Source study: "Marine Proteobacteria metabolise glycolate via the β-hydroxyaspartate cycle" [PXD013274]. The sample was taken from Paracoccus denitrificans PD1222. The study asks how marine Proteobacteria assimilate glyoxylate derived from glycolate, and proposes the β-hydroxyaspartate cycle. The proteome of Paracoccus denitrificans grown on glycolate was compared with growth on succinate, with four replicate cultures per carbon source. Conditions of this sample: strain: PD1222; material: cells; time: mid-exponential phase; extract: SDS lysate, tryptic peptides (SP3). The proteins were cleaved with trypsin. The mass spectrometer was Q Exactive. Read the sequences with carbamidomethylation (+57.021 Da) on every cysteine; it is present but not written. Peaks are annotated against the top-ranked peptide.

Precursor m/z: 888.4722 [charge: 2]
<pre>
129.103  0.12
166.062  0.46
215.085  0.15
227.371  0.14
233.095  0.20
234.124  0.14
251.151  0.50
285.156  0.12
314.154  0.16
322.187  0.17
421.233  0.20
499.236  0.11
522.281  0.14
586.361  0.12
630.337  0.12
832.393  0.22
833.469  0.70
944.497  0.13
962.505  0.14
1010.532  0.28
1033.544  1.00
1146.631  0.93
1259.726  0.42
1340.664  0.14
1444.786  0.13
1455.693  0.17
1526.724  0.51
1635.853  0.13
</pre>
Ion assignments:
* 421.233 = y3
* 522.281 = y4
* 833.469 = y7
* 962.505 = y8
* 1033.544 = y9
* 1146.631 = y10
* 1259.726 = y11
* 1444.786 = y13
* 233.095 = b2
* 630.337 = b6
* 129.103 = y1-H2O
* 944.497 = y8-H2O
* 215.085 = b2-H2O
* 314.154 = b3-H2O
* 499.236 = b5-H2O
* 285.156 = internal VGQ
Best candidate: MTVGQIIAEPLTTHHK, fairly confident, 90%
Mods: none
Calculated mass: 1774.9400 Da
Precursor error: -5.7 ppm
Explained intensity: 62%
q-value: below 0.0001
From protein: Oligopeptide/dipeptide ABC transporter, ATPase subunit (Pden_1324, A1B1N5)
Location: 113-128
Protein's organism: Paracoccus denitrificans
Observed mass: 1774.930 Da
Apparently also in the isolation window: IHADNTDGYGFIANIR, 2+, precursor 888.94. Ions: b2 251.151, b3 322.187, y12 1340.664, y13 1455.693, y14 1526.724